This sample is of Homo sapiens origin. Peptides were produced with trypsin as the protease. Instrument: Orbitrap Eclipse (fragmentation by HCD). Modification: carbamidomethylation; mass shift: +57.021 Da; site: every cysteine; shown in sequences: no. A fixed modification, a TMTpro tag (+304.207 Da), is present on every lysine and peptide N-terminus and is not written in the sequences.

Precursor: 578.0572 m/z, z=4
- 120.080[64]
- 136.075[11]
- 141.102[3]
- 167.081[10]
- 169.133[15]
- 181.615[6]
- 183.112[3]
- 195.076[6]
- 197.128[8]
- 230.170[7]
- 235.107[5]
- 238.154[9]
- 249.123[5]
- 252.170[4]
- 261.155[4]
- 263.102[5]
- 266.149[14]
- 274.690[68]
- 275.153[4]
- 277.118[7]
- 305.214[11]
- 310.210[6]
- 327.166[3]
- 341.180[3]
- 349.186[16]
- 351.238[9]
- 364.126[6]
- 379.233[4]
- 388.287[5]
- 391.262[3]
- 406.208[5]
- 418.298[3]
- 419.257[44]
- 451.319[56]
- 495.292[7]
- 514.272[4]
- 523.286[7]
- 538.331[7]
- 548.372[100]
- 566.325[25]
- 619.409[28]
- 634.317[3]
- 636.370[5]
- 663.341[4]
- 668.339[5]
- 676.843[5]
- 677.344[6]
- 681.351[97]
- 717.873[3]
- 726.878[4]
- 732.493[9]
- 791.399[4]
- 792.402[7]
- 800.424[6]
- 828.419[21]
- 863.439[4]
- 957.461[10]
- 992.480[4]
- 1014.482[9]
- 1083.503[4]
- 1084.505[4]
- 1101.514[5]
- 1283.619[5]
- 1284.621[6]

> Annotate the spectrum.
| m/z | ion |
|---|---|
| 451.319 | y1 |
| 548.372 | y2 |
| 274.690 | y2^2 |
| 619.409 | y3 |
| 310.210 | y3^2 |
| 732.493 | y4 |
| 419.257 | b1 |
| 566.325 | b2 |
| 681.351 | b3 |
| 828.419 | b4 |
| 957.461 | b5 |
| 1014.482 | b6 |
| 1101.514 | b7 |
| 863.439 | y13-H2O^2 |
| 663.341 | b3-H2O |
| 1083.503 | b7-H2O |
| 1283.619 | b9-H3PO4 |
| 391.262 | a1 |
| 538.331 | a2 |
| 800.424 | a4 |
| 169.133 | PV-CO internal |
| 197.128 | PV internal |
| 235.107 | FD-CO internal |
| 249.123 | FE-CO internal |
| 263.102 | FD internal |
| 277.118 | FE internal |
| 364.126 | S[+79.9663]PV internal |
| 120.080 | imm(F) |
| 305.214 | intact tag |
| 1084.505 | b7-H2O iso1 |
| 1284.621 | b9-H3PO4 iso1 |

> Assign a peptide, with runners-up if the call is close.
NFDFEGSLS[+79.9663]PVIAPK (95%)

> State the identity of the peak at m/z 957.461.
The identity of the m/z 957.461 peak is b5: the first 5 residues (NFDFE), charge 1+.